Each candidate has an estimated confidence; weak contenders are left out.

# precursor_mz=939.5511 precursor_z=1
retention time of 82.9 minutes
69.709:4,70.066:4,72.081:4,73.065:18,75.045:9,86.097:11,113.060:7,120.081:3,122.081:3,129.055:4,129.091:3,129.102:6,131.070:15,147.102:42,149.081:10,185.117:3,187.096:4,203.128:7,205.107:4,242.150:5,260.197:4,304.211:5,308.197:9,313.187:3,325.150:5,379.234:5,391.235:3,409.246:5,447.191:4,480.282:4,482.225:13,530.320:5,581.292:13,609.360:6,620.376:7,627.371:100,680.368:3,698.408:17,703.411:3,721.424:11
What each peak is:
* 530.320 = y5
* 627.371 = y6 +P
* 698.408 = y7 +A
* 242.150 = b2 +LQ
* 313.187 = b3 +A
* 620.376 = b6 +PPL
* 721.424 = b7 +T
* 609.360 = y6-H2O
* 703.411 = b7-H2O
* 308.197 = int. PPL
* 379.234 = int. APPL
* 409.246 = int. PPLT
* 70.066 = immonium P
* 86.097 = immonium L/I
Best candidate: LQAPPLTSL - 99%
PTMs: none
Calculated monoisotopic mass: 938.5437 Da
Precursor error: +0.2 ppm
Matched intensity: 48%
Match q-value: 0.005
Source protein: Cytoplasmic dynein 2 intermediate chain 2 (DYNC2I2, Q96EX3)
Organism: Homo sapiens
Neutral mass: 938.544 Da
Order taken from the database: L1-Q2, P5-L6, S8-L9

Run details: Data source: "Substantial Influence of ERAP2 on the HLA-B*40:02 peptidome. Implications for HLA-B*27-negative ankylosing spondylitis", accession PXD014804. The sample was sourced from Homo sapiens. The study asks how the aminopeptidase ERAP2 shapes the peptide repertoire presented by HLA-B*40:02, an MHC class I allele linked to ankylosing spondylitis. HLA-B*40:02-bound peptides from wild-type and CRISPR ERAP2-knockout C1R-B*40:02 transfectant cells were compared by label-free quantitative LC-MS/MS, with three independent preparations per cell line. Protease digestion: not performed. How were the spectra acquired? On Q Exactive, using HCD.